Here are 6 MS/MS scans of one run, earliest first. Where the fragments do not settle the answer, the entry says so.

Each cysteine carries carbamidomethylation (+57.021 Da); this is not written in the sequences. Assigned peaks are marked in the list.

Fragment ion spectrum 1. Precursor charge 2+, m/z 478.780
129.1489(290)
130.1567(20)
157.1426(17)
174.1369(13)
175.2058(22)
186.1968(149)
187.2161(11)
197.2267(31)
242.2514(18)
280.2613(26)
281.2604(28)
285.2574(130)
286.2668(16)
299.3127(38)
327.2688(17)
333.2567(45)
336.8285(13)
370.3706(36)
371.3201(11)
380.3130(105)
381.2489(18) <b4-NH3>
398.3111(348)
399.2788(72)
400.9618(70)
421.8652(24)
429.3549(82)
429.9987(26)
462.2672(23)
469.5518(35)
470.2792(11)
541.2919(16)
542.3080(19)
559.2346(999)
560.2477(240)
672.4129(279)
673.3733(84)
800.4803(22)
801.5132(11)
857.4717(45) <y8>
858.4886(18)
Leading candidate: VGKLPEASR
Confidence: tentative, 60%
Observed mass: 955.545 Da

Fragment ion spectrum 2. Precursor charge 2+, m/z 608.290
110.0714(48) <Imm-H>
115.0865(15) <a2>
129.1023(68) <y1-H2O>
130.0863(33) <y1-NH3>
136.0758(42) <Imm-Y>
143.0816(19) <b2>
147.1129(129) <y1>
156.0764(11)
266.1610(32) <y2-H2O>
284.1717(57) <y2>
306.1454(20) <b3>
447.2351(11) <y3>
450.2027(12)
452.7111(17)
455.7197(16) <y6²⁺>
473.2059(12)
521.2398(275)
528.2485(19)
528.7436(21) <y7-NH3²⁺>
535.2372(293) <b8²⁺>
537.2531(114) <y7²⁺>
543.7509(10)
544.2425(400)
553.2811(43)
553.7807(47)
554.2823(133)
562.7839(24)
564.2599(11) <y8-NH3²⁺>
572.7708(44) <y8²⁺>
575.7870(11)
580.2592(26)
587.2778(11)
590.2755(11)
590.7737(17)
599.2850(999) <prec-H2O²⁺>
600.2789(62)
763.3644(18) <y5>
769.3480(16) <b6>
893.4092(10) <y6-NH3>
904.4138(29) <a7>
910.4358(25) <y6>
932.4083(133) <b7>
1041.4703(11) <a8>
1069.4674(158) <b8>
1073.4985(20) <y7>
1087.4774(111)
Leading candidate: AAYFRCYHK
Confidence: firm, 99%
Share of listed intensity explained: 66% | Observed mass: 1214.565 Da

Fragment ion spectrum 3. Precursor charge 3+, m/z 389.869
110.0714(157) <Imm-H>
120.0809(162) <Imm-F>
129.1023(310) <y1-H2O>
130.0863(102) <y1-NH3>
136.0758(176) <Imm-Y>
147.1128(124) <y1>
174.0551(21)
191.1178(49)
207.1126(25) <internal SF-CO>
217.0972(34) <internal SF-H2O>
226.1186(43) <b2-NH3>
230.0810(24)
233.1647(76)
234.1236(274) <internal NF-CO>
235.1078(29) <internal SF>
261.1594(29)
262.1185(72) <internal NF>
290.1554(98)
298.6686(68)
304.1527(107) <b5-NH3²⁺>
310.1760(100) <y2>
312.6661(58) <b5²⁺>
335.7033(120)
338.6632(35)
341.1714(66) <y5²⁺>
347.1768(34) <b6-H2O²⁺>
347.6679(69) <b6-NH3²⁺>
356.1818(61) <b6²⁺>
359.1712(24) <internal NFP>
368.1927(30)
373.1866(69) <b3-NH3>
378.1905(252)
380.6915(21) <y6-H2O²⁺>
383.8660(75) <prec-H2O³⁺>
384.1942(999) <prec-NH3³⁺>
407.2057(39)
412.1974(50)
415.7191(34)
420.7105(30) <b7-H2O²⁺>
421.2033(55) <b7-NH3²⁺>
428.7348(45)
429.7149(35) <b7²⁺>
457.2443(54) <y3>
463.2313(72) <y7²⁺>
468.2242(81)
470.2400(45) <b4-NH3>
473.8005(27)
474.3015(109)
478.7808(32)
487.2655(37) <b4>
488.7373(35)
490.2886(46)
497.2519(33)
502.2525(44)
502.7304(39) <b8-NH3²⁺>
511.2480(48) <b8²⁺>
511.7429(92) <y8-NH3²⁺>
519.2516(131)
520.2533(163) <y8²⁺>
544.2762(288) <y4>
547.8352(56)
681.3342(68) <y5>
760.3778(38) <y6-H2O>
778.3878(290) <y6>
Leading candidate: KNFPHSFYK
Confidence: firm, 99%
Share of listed intensity explained: 74% | Observed mass: 1166.585 Da

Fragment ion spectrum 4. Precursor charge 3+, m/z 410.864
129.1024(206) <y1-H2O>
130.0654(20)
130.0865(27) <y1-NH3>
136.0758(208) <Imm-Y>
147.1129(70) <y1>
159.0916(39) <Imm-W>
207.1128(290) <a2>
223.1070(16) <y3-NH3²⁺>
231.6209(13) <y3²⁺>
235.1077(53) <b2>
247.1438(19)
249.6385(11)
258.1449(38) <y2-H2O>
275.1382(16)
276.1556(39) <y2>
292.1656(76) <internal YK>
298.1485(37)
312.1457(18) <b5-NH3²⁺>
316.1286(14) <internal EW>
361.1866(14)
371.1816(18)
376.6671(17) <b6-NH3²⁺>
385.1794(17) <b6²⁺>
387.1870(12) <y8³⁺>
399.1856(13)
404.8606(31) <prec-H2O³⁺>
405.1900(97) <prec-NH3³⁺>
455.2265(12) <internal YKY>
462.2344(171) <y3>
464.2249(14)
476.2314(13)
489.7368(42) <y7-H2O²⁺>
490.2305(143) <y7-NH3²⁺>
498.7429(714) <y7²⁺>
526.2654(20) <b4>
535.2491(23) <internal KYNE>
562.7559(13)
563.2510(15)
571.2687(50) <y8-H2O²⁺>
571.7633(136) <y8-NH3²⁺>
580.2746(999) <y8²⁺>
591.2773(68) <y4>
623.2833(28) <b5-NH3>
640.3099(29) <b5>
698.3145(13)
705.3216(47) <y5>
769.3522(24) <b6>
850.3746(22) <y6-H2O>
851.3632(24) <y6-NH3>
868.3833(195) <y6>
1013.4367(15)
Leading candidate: AYKYNEWEK
Confidence: firm, 99%
Share of listed intensity explained: 95% | Observed mass: 1229.570 Da

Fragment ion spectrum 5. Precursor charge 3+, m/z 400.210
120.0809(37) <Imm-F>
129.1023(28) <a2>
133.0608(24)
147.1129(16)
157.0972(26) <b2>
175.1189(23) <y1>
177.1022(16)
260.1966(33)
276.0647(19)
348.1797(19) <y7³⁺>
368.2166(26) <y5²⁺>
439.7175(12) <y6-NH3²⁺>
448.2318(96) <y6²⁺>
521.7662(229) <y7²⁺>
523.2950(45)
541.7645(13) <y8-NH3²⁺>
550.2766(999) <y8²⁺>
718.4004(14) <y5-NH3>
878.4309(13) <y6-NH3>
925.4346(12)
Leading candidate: VGFCYQIRR
Confidence: firm, 99%
Share of listed intensity explained: 90% | Observed mass: 1197.608 Da

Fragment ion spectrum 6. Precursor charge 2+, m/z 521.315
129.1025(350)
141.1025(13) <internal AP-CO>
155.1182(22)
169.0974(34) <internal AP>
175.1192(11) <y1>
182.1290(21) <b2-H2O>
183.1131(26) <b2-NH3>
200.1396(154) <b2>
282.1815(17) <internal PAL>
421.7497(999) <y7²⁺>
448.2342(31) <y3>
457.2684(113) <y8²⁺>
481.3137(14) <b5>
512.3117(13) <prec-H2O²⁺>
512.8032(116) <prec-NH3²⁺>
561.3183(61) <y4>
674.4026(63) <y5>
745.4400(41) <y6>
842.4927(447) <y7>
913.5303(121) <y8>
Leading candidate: KAPALLCLR
Confidence: firm, 99%
Share of listed intensity explained: 86% | Observed mass: 1040.615 Da

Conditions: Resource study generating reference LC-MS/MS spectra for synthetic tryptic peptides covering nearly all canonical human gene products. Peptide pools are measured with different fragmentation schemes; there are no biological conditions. Sample details: run type: standard. Fragmentation mode: HCD. Sample: chemically synthesised peptides.